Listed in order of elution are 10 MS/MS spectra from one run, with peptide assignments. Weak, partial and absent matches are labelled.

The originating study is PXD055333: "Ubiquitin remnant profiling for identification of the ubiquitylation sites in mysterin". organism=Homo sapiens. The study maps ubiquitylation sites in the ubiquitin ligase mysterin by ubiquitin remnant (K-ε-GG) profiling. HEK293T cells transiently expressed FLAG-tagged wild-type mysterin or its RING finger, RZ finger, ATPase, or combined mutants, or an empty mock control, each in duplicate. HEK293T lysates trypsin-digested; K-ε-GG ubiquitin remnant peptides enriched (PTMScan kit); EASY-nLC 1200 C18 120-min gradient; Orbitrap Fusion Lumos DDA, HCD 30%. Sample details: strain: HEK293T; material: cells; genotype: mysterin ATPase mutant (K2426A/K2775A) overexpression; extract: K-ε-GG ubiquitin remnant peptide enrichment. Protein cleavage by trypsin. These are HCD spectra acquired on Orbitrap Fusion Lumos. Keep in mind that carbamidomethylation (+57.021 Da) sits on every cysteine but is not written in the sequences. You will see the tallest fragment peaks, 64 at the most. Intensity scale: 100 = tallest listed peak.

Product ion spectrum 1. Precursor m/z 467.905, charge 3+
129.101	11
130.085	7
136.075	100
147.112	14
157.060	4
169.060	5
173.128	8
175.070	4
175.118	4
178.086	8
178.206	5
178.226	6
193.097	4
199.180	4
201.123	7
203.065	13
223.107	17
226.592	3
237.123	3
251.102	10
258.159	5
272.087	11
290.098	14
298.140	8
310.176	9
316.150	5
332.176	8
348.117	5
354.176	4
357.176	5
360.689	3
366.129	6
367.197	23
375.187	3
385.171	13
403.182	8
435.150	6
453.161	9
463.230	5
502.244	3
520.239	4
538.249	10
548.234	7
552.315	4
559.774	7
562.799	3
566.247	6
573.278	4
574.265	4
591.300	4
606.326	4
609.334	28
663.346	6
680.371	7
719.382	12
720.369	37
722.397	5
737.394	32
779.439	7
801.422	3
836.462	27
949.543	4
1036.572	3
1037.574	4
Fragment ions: y1 +K = 147.112, y2 +Y = 310.176, y3 +G = 367.197, y4 +K(+114.04) = 609.334, y5 +Q = 737.394, y6 +V = 836.462, y7 +L = 949.543, y8 +S = 1036.572, b2 +YS = 251.102, b3 +D = 366.129, b4 +S = 453.161, b5 +L = 566.247, y1-H2O = 129.101, y1-NH3 = 130.085, y5-NH3 = 720.369, y5-NH3(2+) = 360.689, b3-H2O = 348.117, b4-H2O = 435.150, b5-H2O = 548.234, a2 = 223.107, a5 = 538.249, SL-CO internal = 173.128, SD-CO internal = 175.070, SL internal = 201.123, SD internal = 203.065, SDS-H2O internal = 272.087, SDS internal = 290.098, DSL-H2O internal = 298.140, DSL internal = 316.150, SDSL internal = 403.182, K(+114.04)GY internal = 463.230, immonium Y = 136.075, y8 iso1 = 1037.574
Putative peptide: YSDSLVQK(+114.04)GYK, probability 99%

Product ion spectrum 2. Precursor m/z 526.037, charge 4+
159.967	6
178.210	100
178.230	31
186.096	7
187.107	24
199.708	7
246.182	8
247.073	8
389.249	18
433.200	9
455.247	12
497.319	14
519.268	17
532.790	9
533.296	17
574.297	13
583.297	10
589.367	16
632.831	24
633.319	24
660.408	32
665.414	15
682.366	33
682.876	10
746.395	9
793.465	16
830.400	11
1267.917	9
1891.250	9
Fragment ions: y2 +K(+114.04)K = 389.249, y4 +TV = 589.367, y5 +A = 660.408, y8(2+) +M(+15.99)VM = 519.268, b4 = 497.319, b6 +PA = 665.414, b8 +AG = 793.465, b11(2+) +VGD = 532.790
Putative peptide: LNRLPAAGVGDM(+15.99)VMATVK(+114.04)K, probability 60%; alternatively LNRLPAAGVGDMVM(+15.99)ATVK(+114.04)K, probability 30%

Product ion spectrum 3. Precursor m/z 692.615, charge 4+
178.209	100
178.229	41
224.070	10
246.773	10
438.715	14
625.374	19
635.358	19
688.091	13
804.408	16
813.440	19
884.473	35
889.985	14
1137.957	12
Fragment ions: y5 = 625.374, y7 +GM = 813.440, y8 +A = 884.473, y15(2+) = 889.985, b8(2+) = 438.715
Putative peptide: DDPSKPVHLTAFLGYK(+114.04)AGMTHIVR, probability 55%

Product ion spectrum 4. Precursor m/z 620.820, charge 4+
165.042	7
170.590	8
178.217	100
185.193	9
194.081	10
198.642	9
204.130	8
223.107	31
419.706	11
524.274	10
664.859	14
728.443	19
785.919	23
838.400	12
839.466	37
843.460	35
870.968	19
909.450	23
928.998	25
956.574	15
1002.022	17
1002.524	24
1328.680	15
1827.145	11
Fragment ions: y6 = 728.443, y7 +D = 843.460, y11 = 1328.680, y11(2+) = 664.859, y12(2+) +K(+114.04) = 785.919, y12(3+) = 524.274, y14(2+) +GI = 870.968, y16(2+) +FD = 1002.022, y16(2+) iso1 = 1002.524
Putative peptide: VQSYFDGIK(+114.04)ADWLDSIRPQK, probability 90%

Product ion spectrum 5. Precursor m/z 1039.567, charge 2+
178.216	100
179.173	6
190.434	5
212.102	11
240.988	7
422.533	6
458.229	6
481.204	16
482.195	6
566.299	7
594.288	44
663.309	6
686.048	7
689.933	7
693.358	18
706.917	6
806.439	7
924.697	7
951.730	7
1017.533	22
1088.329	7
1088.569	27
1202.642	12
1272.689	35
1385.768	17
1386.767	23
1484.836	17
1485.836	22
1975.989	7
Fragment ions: y9 = 1017.533, y10 +A = 1088.569, y12 +AL = 1272.689, y13 +I = 1385.768, y14 +V = 1484.836, b5 = 481.204, b6 +I = 594.288, b7 +V = 693.358, b8 +I = 806.439, PN internal = 212.102, y13 iso1 = 1386.767, y14 iso1 = 1485.836
Putative peptide: (-17.03)-QASPNIVIALAGNK(+114.04)ADLASK, probability 80%; alternatively (-17.03)-QASPNIVIALAGNKADLASK(+114.04), probability 10%

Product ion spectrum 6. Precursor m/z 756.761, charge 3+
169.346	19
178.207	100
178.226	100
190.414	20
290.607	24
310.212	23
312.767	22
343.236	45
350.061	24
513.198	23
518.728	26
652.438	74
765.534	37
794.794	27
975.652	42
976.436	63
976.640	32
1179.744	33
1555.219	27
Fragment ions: y3 +PVK = 343.236, y6 +PIV = 652.438, y7 +L = 765.534, y9 +PI = 975.652, y11 +FG = 1179.744, b7 = 976.436, PIV internal = 310.212
Putative peptide: TK(+114.04)VM(+15.99)QEEIFGPILPIVPVK, probability 90%

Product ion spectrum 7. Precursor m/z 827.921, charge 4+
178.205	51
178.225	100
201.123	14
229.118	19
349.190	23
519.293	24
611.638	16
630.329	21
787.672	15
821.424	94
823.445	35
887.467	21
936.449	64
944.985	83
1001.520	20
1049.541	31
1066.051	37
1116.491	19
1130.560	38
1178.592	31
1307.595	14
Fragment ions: y3 +MAK = 349.190, y7 = 821.424, y8 +D = 936.449, y9 +L = 1049.541, y10 +E = 1178.592, y11 +E = 1307.595, b15(2+) = 887.467, b16(2+) +D = 944.985, b16(3+) = 630.329, b17(2+) +L = 1001.520, b18(2+) +E = 1066.051, b19(2+) +E = 1130.560, y2-NH3 = 201.123, DI internal = 229.118
Putative peptide: KTELGAKAFK(+114.04)DIDIEDLEELDPDFIMAK, probability 45%; alternatively KTELGAK(+114.04)AFKDIDIEDLEELDPDFIMAK, probability 35%; alternatively K(+114.04)TELGAKAFKDIDIEDLEELDPDFIMAK, probability 5%

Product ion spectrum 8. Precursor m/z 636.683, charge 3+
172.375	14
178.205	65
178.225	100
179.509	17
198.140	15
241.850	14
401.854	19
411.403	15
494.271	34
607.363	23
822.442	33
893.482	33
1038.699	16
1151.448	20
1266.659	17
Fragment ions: y4 = 494.271, y5 +L = 607.363, y7 +SQ = 822.442, y8 +A = 893.482
Putative peptide: VGDLFQK(+114.04)LASQLGVYR, probability 90%

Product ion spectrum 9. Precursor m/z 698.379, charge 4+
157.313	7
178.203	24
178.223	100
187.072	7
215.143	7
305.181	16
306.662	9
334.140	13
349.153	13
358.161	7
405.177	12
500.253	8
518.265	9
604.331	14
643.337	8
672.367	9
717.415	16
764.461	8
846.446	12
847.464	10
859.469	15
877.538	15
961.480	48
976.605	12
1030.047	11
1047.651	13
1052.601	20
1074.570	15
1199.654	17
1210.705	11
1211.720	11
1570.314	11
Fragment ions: y3 +GTK = 305.181, y6 +DAI = 604.331, y7 +L = 717.415, y9 +DE = 961.480, y10 +I = 1074.570, b2 +DA = 187.072, b3 +F = 334.140, b4 +A = 405.177, b5 +L = 518.265, b5-H2O = 500.253, IDE internal = 358.161
Putative peptide: DAFALAK(+114.04)EKAPSIIFIDELDAIGTK, probability 50%; alternatively DAFALAKEK(+114.04)APSIIFIDELDAIGTK, probability 40%

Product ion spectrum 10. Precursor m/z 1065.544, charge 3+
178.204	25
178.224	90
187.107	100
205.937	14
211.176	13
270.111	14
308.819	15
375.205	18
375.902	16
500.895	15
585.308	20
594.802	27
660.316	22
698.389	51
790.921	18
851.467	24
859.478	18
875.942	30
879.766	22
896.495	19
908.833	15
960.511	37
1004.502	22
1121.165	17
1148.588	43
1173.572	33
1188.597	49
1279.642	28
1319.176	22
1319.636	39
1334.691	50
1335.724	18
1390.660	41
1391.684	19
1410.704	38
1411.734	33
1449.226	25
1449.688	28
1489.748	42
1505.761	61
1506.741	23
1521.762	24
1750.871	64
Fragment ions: y6 = 859.478, y7 +T = 960.511, y10 +FNL = 1334.691, y14 = 1750.871, y14(2+) = 875.942, y24(2+) = 1410.704, b3 +VFQ = 375.205, y9-H2O(2+) = 585.308
Putative peptide: VFQPSPLASQFELPGDFFNLTAEEIK(+114.04)R, probability 60%